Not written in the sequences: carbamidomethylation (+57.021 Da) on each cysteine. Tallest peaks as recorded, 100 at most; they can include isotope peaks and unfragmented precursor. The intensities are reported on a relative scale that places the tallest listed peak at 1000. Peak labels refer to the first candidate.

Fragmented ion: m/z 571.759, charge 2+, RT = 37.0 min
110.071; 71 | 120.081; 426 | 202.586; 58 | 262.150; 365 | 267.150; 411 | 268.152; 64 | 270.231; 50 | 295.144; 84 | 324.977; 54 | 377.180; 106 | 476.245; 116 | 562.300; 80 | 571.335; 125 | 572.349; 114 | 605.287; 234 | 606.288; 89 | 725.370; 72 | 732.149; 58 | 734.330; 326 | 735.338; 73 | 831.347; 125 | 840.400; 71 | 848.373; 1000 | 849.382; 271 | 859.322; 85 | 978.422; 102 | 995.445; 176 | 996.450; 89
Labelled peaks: 262.150 = y2, 377.180 = y3, 476.245 = y4, 605.287 = y5, 734.330 = y6, 848.373 = y7, 995.445 = y8, 295.144 = b2, 831.347 = y7-NH3, 978.422 = y8-NH3, 267.150 = a2, 120.081 = F immonium, 268.152 = a2+i, 606.288 = y5+i, 735.338 = y6+i, 849.382 = y7+i, 996.450 = y8+i
Top candidate: FFNEEVDSR (99%)
Elemental formula: C50H71N13O18
Theoretical neutral mass: 1141.5040 Da
Matched intensity: 83%
Cleavages seen: 7 of 8
Source protein: Complex I assembly factor ACAD9, mitochondrial (Acad9, B1WC61)
Residues whose order the peaks leave open: S8-R9

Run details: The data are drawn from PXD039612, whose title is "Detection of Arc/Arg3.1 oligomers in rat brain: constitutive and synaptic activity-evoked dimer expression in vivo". The sample was obtained from Rattus norvegicus. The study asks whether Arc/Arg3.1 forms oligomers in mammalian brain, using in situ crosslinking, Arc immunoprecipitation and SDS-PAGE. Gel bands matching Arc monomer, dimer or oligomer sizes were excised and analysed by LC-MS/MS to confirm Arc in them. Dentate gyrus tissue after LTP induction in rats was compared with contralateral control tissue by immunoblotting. Proteins were subjected to digestion with trypsin. The instrument was Orbitrap Exploris 480, and the fragmentation method was HCD.